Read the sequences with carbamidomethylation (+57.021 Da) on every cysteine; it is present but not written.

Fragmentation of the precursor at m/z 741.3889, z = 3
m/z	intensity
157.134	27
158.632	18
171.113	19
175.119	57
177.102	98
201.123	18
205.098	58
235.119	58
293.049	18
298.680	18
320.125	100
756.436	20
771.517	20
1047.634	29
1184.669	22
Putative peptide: GFDLFPHSHHFEVVALLTR 90%
Modifications: none
Mass error: +0.7 ppm
Order not shown by the fragments: G1-F2, L4-H9, F11-E12, V13-T18
Assigned peaks: 171.113: int. VA | 175.119: y1 | 177.102: a2 | 205.098: b2 | 235.119: int. PH | 320.125: b3 | 771.517: y7 | 1047.634: y9 | 1184.669: y10

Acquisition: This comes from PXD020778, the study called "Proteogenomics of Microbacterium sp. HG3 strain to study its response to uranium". Organism: Microbacterium sp. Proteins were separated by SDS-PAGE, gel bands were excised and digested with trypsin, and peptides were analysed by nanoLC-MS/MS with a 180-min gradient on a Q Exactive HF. Sample conditions: strain: HG3. The digest was prepared with trypsin. Measured on Q Exactive HF.